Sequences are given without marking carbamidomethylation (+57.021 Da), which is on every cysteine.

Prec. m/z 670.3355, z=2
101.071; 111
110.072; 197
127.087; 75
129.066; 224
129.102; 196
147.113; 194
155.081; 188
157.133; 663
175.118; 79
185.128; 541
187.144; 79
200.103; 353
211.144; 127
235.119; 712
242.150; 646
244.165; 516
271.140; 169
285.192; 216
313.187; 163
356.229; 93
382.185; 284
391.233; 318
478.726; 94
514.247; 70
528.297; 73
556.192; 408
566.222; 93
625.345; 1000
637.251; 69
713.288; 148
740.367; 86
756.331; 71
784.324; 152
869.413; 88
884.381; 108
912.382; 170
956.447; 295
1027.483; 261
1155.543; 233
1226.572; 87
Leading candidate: LAGAASEDPHFPK
Chance of being right: 99%
Alternative assignments: -
Modified residues: none
Calculated mass: 1338.6568 Da
Matched intensity: 81%
Backbone bonds with an ion: 12 of 12
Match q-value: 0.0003
Protein: Sulfhydryl oxidase (QSOX1, A0A8C0PUZ8)
Position in protein: 486-498
Species: Canis lupus
Measured neutral mass: 1338.656 Da
Residues the ladder does not order: none
Fragment annotation: 101.071 int(AG-28); 110.072 imm(H); 129.066 int(AG); 129.102 y1-18; 147.113 y1; 157.133 a2; 185.128 b2; 200.103 int(AGA); 235.119 int(PH); 242.150 b3; 244.165 y2; 271.140 int(AGAA); 285.192 a4; 313.187 b4; 382.185 int(PHF); 391.233 y3; 478.726 y8^2; 514.247 y9^2; 528.297 y4; 625.345 y5; 740.367 y6; 869.413 y7; 956.447 y8; 1027.483 y9; 1155.543 y11; 1226.572 y12

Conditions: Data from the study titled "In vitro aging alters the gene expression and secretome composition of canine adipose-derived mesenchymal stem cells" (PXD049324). This one is from Canis lupus familiaris. The sample: strain: adipose-derived mesenchymal stem cells; material: secretome (conditioned culture medium); health: healthy donor; medium: serum-free DMEM low glucose, 48 h; extract: TCA/deoxycholate protein precipitation, trypsin digest. Digested with trypsin. Mass spectrometer: Q Exactive Plus.